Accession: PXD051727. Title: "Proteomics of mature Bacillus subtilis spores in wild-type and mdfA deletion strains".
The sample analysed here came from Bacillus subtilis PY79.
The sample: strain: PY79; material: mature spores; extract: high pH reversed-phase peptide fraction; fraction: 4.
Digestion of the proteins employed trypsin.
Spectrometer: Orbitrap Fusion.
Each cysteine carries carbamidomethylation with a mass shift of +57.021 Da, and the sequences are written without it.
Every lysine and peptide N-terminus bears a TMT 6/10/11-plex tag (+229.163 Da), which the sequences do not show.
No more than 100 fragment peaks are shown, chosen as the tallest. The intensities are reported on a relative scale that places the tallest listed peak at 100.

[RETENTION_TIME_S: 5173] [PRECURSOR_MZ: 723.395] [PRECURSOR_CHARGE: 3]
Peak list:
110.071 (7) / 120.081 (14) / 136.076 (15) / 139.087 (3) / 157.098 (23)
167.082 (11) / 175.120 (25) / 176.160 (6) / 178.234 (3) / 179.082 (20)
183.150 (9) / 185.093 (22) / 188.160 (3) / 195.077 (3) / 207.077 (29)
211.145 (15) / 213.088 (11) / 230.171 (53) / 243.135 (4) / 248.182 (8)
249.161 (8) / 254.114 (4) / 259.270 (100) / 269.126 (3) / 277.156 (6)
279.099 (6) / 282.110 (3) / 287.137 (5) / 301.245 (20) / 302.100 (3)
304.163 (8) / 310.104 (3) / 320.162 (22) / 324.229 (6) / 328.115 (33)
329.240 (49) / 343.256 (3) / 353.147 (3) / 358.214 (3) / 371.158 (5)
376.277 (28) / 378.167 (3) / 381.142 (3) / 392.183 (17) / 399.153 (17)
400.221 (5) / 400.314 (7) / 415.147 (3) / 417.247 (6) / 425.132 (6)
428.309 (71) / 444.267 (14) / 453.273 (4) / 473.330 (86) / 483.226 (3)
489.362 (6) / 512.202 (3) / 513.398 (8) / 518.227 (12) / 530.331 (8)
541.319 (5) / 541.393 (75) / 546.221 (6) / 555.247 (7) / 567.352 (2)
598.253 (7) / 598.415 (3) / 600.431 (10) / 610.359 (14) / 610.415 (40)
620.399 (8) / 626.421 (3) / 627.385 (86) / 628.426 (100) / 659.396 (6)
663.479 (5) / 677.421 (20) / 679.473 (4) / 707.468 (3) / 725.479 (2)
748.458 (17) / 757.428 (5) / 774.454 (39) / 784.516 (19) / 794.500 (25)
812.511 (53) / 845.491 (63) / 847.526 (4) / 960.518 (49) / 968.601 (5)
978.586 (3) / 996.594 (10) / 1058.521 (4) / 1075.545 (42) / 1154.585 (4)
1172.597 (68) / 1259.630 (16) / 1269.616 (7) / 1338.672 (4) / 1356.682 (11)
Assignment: VVLSPSPSPDDAFPLIER [highly likely, 90%]
PTMs: only the fixed ones | Formula: C96[13C]4H159N22[15N]O30 | Matched intensity: 69% | Bonds covered: 17 of 17 | Species: Bacillus subtilis | Measured neutral mass: 2167.163 Da | Order not shown by the fragments: none
What each peak is:
y1: 175.120
y2: 304.163
y3: 417.247
y4: 530.331
y5: 627.385
y6: 774.454
y7: 845.491
y8: 960.518
y9: 1075.545
y10: 1172.597
y11: 1259.630
y12: 1356.682
b1: 329.240
b2: 428.309
b3: 541.393
b4: 628.426
b5: 725.479
b6: 812.511
b8: 996.594
y2-NH3: 287.137
y3-NH3: 400.221
y5-NH3: 610.359
y6-NH3: 757.428
y9-NH3: 1058.521
y10-H2O: 1154.585
y12-H2O: 1338.672
b4-H2O: 610.415
b5-H2O: 707.468
b6-H2O: 794.500
b8-H2O: 978.586
a1: 301.245
a2: 400.314
a3: 513.398
a4: 600.431
a6: 784.516
a8: 968.601
int SP-CO: 157.098
int SP-H2O: 167.082
int PL-CO: 183.150
int SP: 185.093
int PL: 211.145
int PD: 213.088
int IE: 243.135
int DDA: 302.100
int PLI: 324.229
int PDD: 328.115
int FPL: 358.214
int PDDA: 399.153
int SPDD: 415.147
int PLIE: 453.273
int PSPDD: 512.202
int PDDAF: 546.221
imm. F: 120.081
intact tag: 230.171